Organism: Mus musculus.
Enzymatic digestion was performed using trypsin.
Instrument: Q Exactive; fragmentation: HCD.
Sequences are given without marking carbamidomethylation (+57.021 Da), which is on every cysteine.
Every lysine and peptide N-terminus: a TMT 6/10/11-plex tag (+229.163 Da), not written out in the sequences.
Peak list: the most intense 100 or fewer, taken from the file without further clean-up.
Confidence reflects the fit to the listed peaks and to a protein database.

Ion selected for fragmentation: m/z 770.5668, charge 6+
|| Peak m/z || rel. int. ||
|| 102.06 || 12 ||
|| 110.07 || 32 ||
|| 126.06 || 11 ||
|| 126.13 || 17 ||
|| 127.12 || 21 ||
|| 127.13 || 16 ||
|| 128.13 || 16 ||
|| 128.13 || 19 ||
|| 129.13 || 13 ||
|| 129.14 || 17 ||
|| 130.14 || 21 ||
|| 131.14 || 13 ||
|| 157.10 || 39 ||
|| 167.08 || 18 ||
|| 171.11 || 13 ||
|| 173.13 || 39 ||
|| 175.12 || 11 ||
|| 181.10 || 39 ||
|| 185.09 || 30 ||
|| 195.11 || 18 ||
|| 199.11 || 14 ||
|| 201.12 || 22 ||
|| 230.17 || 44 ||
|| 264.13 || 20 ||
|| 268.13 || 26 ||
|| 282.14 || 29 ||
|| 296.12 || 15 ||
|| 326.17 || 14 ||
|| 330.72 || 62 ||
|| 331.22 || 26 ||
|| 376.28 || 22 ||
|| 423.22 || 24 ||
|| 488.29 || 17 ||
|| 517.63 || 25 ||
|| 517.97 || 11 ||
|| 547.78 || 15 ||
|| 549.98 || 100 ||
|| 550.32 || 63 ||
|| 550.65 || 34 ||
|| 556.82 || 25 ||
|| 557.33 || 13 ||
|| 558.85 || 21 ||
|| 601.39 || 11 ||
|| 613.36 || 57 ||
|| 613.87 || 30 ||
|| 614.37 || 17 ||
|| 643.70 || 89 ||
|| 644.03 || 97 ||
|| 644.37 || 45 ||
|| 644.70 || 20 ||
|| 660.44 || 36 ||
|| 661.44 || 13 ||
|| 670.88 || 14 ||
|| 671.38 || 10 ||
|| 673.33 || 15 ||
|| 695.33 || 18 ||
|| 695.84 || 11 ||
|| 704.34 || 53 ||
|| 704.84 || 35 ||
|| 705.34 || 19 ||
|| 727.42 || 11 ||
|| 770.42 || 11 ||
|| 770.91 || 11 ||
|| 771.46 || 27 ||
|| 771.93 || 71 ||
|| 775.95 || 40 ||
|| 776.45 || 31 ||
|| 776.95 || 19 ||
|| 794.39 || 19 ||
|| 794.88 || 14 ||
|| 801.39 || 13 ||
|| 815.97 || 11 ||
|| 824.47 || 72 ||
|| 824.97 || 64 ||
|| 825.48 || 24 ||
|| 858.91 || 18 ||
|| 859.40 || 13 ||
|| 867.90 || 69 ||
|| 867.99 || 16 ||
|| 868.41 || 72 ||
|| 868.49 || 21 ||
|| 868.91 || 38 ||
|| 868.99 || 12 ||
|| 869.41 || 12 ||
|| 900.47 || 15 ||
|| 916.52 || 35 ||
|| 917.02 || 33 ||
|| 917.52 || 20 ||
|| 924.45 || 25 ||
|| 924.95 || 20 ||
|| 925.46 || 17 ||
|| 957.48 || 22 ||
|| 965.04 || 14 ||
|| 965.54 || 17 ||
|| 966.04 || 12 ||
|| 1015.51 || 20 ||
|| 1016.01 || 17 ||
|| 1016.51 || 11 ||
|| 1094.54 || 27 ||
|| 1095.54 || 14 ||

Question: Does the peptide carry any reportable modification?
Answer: No modifications to list.

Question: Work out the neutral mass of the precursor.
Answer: The m/z less the proton mass (1.00728), all multiplied by 6, is 4617.357 Da.

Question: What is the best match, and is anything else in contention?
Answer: AENEAGVGHPSEPTEILSIEDPTSPPSPPLDLHVTDAGRK (secure, 99%)

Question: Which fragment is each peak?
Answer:
549.98 → y13^3
644.03 → y16^3 isotope
643.70 → y16^3
824.47 → y13^2
868.41 → b15^2 isotope
867.90 → b15^2
824.97 → y13^2 isotope
550.32 → y13^3 isotope
330.72 → y4^2
613.36 → y9^2
704.34 → b12^2
644.37 → y16^3 2nd isotope
230.17 → tag ion
775.95 → y12^2
157.10 → int(GV)
173.13 → int(LS-CO)
181.10 → int(PT-H2O)
868.91 → b15^2 2nd isotope
660.44 → y4
704.84 → b12^2 isotope
916.52 → y15^2
550.65 → y13^3 2nd isotope
917.02 → y15^2 isotope
110.07 → imm H
776.45 → y12^2 isotope
185.09 → int(PS)
613.87 → y9^2 isotope
282.14 → int(SPP)
1094.54 → b9
331.22 → y4^2 isotope
517.63 → y12^3
924.45 → b16^2
556.82 → y8^2
423.22 → int(PPLD)
825.48 → y13^2 2nd isotope
957.48 → b8
376.28 → y1
201.12 → int(LS)
130.14 → reporter ion
127.12 → reporter ion
868.49 → y14^2 isotope
917.52 → y15^2 2nd isotope
644.70 → y16^3 3rd isotope
924.95 → b16^2 isotope
1015.51 → b18-H2O^2
264.13 → int(SPP-H2O)
128.13 → reporter ion
776.95 → y12^2 2nd isotope
705.34 → b12^2 2nd isotope
794.39 → b14-H2O^2
167.08 → int(PS-H2O)
858.91 → b15-H2O^2
695.33 → b12-H2O^2
195.11 → int(PP)
965.54 → y16^2 isotope
925.46 → b16^2 2nd isotope
488.29 → y7^2
129.14 → reporter ion
614.37 → y9^2 2nd isotope
126.13 → reporter ion
1016.01 → b18-H2O^2 isotope
867.99 → y14^2
127.13 → reporter ion
128.13 → reporter ion
547.78 → b9^2
900.47 → b7
673.33 → b4
794.88 → b14-H2O^2 isotope
326.17 → int(PLD)
1095.54 → b9 isotope
670.88 → y10^2
965.04 → y16^2
199.11 → int(PT)
801.39 → b6
171.11 → int(PT-CO)
557.33 → y8^2 isotope
859.40 → b15-H2O^2 isotope
129.13 → reporter ion
661.44 → y4 isotope
131.14 → reporter ion
869.41 → b15^2 3rd isotope
966.04 → y16^2 2nd isotope
868.99 → y14^2 2nd isotope
102.06 → imm E
517.97 → y12^3 isotope
815.97 → y13-NH3^2
695.84 → b12-H2O^2 isotope
727.42 → y11^2
1016.51 → b18-H2O^2 2nd isotope
671.38 → y10^2 isotope

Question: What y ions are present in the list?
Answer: y1, y4, y7, y8, y9, y10, y11, y12, y13, y14, y15 and y16.